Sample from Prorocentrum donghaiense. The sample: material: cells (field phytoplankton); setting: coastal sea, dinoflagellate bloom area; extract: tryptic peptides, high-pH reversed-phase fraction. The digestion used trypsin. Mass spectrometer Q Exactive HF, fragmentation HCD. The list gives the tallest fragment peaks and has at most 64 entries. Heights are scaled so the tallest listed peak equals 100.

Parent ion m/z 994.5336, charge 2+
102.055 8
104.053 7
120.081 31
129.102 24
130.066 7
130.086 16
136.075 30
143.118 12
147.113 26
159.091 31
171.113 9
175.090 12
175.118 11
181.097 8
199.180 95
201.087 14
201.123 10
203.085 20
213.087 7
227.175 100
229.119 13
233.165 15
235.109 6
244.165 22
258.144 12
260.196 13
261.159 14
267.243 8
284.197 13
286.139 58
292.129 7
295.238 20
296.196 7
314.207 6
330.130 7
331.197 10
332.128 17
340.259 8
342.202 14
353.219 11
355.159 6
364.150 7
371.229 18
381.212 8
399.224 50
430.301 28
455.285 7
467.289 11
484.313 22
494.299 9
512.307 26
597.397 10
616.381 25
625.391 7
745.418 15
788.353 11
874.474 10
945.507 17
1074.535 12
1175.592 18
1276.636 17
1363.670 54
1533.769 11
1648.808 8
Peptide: LLLDGISTTEAEEWGLIK (0.99)
Precursor error: +0.6 ppm; Backbone bonds with an ion: 14 of 17; Measured neutral mass: 1987.053 Da; Stretches of unproven order: A11-E12, G15-L16
Annotated peaks:
* 102.055 = E immonium
* 129.102 = y1-H2O
* 130.086 = y1-NH3
* 143.118 = internal GI-CO
* 147.113 = y1
* 159.091 = W immonium
* 171.113 = internal GI
* 199.180 = a2
* 201.087 = internal EA
* 201.123 = internal IS
* 227.175 = b2
* 229.119 = internal LD
* 258.144 = internal GIS
* 260.196 = y2
* 284.197 = internal GLI
* 286.139 = internal LDG
* 330.130 = internal EAE
* 340.259 = b3
* 342.202 = internal LLD
* 399.224 = internal LLDG
* 430.301 = y4
* 455.285 = b4
* 484.313 = a5
* 494.299 = b5-H2O
* 512.307 = b5
* 597.397 = a6
* 616.381 = y5
* 625.391 = b6
* 745.418 = y6
* 945.507 = y8
* 1074.535 = y9
* 1175.592 = y10
* 1276.636 = y11
* 1363.670 = y12
* 1533.769 = y14
* 1648.808 = y15